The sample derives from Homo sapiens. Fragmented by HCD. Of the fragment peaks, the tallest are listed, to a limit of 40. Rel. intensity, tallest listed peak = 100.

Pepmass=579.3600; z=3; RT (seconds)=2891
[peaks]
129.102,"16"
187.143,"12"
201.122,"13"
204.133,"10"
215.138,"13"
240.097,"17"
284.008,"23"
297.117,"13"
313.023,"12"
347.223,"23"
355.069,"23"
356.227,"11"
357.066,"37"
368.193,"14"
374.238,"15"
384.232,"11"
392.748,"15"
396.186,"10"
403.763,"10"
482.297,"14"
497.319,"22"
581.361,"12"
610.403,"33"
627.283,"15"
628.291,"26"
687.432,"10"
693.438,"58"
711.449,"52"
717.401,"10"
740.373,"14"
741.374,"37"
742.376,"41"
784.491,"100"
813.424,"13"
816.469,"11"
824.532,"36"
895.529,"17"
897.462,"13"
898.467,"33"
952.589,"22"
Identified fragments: 129.10 -> y1-18, 187.14 -> int(LT-28), 204.13 -> y2, 215.14 -> int(LT), 347.22 -> b6-18(2+), 356.23 -> b6(2+), 374.24 -> y4, 384.23 -> b3, 392.75 -> y8(2+), 403.76 -> b7-18(2+), 482.30 -> int(PTLVA), 497.32 -> b4, 581.36 -> int(PTLVAV), 610.40 -> b5, 687.43 -> y7, 693.44 -> b6-18, 711.45 -> b6, 784.49 -> y8, 824.53 -> b7, 895.53 -> y9-17, 952.59 -> b8
Proposed sequence: RQVILTLQPTLVAVGK
Certainty: 90%
Could also be: none
Calculated mass: 1735.0720 Da
Precursor error: -8.0 ppm
Matched intensity: 58%
Backbone bonds with an ion: 9 of 15
From protein: Intercellular adhesion molecule 2 (ICAM2, P13598)
Location: 113-128
Protein's organism: Homo sapiens
Neutral mass: 1735.058 Da
Residues the ladder does not order: R1-V3, T10-V12, A13-V14, G15-K16